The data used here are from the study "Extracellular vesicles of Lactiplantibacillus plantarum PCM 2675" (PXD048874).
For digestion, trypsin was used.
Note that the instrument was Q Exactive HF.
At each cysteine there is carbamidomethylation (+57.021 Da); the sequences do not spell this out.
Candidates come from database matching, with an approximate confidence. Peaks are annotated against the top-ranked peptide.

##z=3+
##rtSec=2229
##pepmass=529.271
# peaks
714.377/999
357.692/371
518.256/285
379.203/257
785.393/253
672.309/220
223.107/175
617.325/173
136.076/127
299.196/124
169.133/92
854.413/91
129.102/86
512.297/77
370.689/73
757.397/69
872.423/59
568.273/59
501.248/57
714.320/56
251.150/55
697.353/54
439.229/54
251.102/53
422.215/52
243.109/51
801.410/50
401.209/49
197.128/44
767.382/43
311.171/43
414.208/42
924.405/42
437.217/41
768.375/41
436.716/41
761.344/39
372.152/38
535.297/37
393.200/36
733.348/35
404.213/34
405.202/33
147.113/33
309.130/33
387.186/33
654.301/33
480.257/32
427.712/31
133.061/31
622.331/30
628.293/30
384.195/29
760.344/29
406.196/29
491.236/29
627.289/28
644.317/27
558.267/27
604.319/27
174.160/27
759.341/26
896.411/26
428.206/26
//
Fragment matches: 147.113 y1 +K | 404.213 y3 +QE | 518.256 y4 +N | 617.325 y5 +V | 714.377 y6 +P | 357.692 y6 2+ | 801.410 y7 +S | 401.209 y7 2+ | 251.102 b2 +SY | 501.248 b4 +LH | 558.267 b5 +G | 672.309 b6 +N | 785.393 b7 +L | 393.200 b7 2+ | 872.423 b8 +S | 436.716 b8 2+ | 129.102 y1-H2O | 387.186 y3-NH3 | 697.353 y6-NH3 | 654.301 b6-H2O | 767.382 b7-H2O | 384.195 b7-H2O 2+ | 854.413 b8-H2O | 427.712 b8-H2O 2+ | 428.206 b8-NH3 2+ | 223.107 a2 | 644.317 a6 | 757.397 a7 | 169.133 int PV-CO | 197.128 int PV | 243.109 int NQ | 251.150 int LH | 309.130 int HGN | 311.171 int PVN | 372.152 int NQE | 422.215 int LHGN | 439.229 int PVNQ | 568.273 int PVNQE | 136.076 Y immonium | 437.217 b8 2+ iso1
Putative IDs:
  SYLHGNLSPVNQEK - very strong
Modifications: none
Calculated mass: 1584.7896 Da
Explained intensity: 77%
Backbone bonds with an ion: 10 of 13
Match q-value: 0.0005
Observed mass: 1584.791 Da